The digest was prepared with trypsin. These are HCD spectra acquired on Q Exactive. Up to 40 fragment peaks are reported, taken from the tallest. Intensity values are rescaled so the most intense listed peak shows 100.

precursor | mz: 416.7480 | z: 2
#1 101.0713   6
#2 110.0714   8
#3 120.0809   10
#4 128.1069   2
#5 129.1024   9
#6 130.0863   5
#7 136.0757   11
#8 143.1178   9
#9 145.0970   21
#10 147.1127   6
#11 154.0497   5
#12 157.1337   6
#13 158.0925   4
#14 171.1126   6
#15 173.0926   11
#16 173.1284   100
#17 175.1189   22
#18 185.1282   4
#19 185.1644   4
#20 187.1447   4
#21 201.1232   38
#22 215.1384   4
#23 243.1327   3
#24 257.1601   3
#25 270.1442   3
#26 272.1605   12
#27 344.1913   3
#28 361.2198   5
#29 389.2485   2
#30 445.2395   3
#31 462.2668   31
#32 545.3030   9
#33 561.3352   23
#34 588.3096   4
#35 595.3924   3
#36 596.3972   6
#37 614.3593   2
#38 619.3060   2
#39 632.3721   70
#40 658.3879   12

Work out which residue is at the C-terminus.
Arginine (R)

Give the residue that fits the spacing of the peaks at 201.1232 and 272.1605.
The two peaks differ by 71.0373; this matches alanine (A), residue mass 71.0371.

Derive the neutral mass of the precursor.
Taking the proton mass 1.00728 off the m/z and then multiplying by 2 gives 831.481 Da.

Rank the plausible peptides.
#1 SLAVTSVR, 99%

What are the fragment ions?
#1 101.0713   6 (?)
#2 110.0714   8 (?)
#3 120.0809   10 (?)
#4 128.1069   2 (?)
#5 129.1024   9 (?)
#6 130.0863   5 (?)
#7 136.0757   11 (?)
#8 143.1178   9 (int. AV-CO)
#9 145.0970   21 (?)
#10 147.1127   6 (?)
#11 154.0497   5 (?)
#12 157.1337   6 (int. LA-CO)
#13 158.0925   4 (y1-NH3)
#14 171.1126   6 (int. AV)
#15 173.0926   11 (?)
#16 173.1284   100 (a2)
#17 175.1189   22 (y1)
#18 185.1282   4 (int. LA)
#19 185.1644   4 (?)
#20 187.1447   4 (?)
#21 201.1232   38 (b2)
#22 215.1384   4 (?)
#23 243.1327   3 (?)
#24 257.1601   3 (y2-NH3)
#25 270.1442   3 (?)
#26 272.1605   12 (b3)
#27 344.1913   3 (y3-NH3)
#28 361.2198   5 (y3)
#29 389.2485   2 (?)
#30 445.2395   3 (y4-NH3)
#31 462.2668   31 (y4)
#32 545.3030   9 (?)
#33 561.3352   23 (y5)
#34 588.3096   4 (?)
#35 595.3924   3 (?)
#36 596.3972   6 (?)
#37 614.3593   2 (y6-H2O)
#38 619.3060   2 (?)
#39 632.3721   70 (y6)
#40 658.3879   12 (?)

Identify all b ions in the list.
b2 and b3.

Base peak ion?
m/z 173.1284 = a2; the first 2 residues (SL), charge 1+, minus CO.

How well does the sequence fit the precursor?
Compared with the calculated m/z (416.7480), the error amounts to 0.0 ppm.